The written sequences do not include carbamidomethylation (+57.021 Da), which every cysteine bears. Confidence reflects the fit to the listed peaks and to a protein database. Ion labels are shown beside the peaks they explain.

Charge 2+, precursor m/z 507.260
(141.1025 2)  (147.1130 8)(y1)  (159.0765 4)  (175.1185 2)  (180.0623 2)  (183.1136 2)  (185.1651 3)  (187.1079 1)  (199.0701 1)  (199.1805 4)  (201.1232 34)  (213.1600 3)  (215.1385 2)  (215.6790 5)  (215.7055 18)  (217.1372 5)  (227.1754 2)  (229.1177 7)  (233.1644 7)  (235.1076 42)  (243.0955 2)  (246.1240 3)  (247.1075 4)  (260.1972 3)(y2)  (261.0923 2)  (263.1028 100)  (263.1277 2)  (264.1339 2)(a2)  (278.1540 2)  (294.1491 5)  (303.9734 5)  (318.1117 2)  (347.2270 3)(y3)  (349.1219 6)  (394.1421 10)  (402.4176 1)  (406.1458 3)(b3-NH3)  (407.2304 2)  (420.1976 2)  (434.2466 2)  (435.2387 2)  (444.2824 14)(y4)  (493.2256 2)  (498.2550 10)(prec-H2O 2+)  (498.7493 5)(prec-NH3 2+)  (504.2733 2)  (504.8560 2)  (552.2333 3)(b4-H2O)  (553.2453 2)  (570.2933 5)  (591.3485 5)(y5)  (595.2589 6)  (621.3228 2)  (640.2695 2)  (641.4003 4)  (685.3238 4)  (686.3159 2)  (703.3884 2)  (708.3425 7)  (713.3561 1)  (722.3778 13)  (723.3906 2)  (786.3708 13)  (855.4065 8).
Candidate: QYMFPSLK, probability 99%
Molecular formula: C48H72N10O12S
Intensity explained: 13%
Cleavages seen: 5 of 7
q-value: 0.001
Source protein: X-ray repair cross-complementing protein 5 (XRCC5, A0AAA9T9H6)
Residues: 432-439
Organism: Bos taurus
Measured neutral mass: 1012.505 Da
Order not shown by the fragments: Q1-M3

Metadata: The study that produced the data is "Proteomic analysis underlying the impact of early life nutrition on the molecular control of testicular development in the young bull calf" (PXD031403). Species: Bos taurus. Enzymatic digestion was performed using trypsin. Spectra were acquired by HCD fragmentation; the instrument was Q Exactive.